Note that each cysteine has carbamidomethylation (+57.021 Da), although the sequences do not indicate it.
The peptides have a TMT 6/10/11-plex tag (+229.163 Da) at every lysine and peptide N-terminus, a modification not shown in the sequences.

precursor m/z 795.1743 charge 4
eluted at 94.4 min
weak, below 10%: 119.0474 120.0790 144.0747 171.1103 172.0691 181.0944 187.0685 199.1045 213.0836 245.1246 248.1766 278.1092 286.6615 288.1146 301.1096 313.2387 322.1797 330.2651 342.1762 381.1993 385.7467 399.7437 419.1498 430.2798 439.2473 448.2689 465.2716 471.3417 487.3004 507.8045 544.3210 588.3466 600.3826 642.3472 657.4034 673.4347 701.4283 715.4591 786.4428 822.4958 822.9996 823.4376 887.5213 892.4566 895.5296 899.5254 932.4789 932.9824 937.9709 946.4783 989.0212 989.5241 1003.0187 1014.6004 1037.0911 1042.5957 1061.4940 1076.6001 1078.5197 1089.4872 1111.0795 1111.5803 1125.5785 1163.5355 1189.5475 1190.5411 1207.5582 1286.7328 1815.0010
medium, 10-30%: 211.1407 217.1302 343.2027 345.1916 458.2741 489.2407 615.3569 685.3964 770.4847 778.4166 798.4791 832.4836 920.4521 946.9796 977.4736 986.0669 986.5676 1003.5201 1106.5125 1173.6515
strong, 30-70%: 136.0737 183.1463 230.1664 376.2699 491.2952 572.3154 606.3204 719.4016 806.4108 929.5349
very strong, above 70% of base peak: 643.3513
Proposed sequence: DINAYNGETPTEKLPFPIIDDK [99%]
Modified residues: only the fixed ones | Monoisotopic mass: 3176.7214 Da | Intensity explained: 85% | Backbone bonds with an ion: 19 of 21 | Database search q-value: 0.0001 | Precursor neutral mass: 3176.668 Da
Labelled peaks: 643.3513 -> b4, 136.0737 -> immonium Y, 719.4016 -> y4, 606.3204 -> y3, 572.3154 -> b3, 230.1664 -> intact tag, 929.5349 -> y6, 806.4108 -> b5, 376.2699 -> y1, 491.2952 -> y2, 183.1463 -> LP-CO internal, 798.4791 -> PTEKL internal, 986.5676 -> y13²⁺ 13C, 1173.6515 -> y8, 685.3964 -> PTEK internal, 615.3569 -> a4, 920.4521 -> b6, 1106.5125 -> b8, 211.1407 -> LP internal, 946.9796 -> b13²⁺ 13C, 458.2741 -> b2, 345.1916 -> b1, 977.4736 -> b7, 832.4836 -> y5, 986.0669 -> y13²⁺, 1003.5201 -> b14²⁺ 13C, 778.4166 -> a5, 217.1302 -> PF-CO internal, 946.4783 -> b13²⁺, 245.1246 -> PF internal, 1207.5582 -> b9, 465.2716 -> y6²⁺, 172.0691 -> NG internal, 187.0685 -> GE internal, 1089.4872 -> b8-NH3, 1003.0187 -> b14²⁺, 1076.6001 -> y7, 588.3466 -> TEK internal, 1078.5197 -> a8, 430.2798 -> a2, 301.1096 -> NGE internal, 278.1092 -> YN internal, 487.3004 -> EK internal, 199.1045 -> TP internal, 544.3210 -> a3, 471.3417 -> KL internal, 937.9709 -> b13-NH3²⁺, 171.1103 -> TP-CO internal, 120.0790 -> immonium F, 701.4283 -> TEKL internal, 1190.5411 -> b9-NH3, 822.9996 -> y10²⁺ 13C, 892.4566 -> a6, 895.5296 -> PTEKLP internal, 288.1146 -> GET internal, 181.0944 -> TP-H2O internal, 1286.7328 -> y9, 600.3826 -> EKL internal, 715.4591 -> KLPF internal, 1189.5475 -> b9-H2O, 822.4958 -> y10²⁺, 144.0747 -> NG-CO internal, 439.2473 -> PIID internal, 342.1762 -> PFP internal

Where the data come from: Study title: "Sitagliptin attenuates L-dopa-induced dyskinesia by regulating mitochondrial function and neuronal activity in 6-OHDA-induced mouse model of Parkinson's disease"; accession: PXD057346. Material from Mus musculus was analysed. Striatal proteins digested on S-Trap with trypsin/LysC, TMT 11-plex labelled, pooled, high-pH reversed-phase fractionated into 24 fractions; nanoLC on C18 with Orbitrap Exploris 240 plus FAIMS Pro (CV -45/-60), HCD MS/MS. The sample: run type: fraction series; material: striatum; mixed conditions: vehicle + L-dopa and sitagliptin + L-dopa; fraction: fraction 01. The sample was digested using trypsin. How were the spectra acquired? On Orbitrap Exploris 240, using HCD.